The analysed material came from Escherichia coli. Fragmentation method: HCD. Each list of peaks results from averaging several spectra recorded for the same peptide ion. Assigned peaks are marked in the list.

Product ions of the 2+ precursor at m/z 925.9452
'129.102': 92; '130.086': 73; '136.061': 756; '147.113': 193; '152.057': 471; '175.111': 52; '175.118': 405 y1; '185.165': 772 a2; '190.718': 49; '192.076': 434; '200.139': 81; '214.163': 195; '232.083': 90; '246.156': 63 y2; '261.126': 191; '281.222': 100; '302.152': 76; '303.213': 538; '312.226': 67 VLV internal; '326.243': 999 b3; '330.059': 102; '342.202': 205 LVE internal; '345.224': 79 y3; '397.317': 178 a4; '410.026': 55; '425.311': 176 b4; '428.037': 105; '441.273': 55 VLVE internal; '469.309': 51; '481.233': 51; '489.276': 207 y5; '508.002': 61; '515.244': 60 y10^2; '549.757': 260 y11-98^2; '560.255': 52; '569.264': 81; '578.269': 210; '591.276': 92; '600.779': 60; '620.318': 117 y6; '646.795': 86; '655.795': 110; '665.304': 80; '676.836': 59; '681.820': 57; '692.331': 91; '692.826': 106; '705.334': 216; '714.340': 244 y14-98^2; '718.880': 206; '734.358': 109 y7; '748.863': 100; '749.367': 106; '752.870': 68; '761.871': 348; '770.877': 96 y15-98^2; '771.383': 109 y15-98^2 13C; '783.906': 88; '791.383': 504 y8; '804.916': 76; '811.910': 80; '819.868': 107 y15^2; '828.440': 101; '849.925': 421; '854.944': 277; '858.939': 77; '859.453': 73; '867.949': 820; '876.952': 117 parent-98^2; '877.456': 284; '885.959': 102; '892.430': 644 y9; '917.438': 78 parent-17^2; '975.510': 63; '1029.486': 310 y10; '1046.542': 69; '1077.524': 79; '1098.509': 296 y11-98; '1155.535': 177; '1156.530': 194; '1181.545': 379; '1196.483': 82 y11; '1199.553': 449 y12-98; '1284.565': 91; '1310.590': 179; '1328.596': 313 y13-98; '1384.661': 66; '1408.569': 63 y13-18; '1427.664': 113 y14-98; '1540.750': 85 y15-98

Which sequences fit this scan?
#1 IVLVETS(ph)HTGNMGSVAR (99%)

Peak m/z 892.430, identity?
It is y9 at m/z 892.430: the last 9 residues (TGNMGSVAR), charge 1+.

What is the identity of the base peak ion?
m/z: 326.243 | Ion: b3 | Description: the first 3 residues (IVL), charge 1+

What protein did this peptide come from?
tRNA (cytidine/uridine-2'-O-)-methyltransferase TrmJ (trmJ, P0AE01), residues 7 to 23.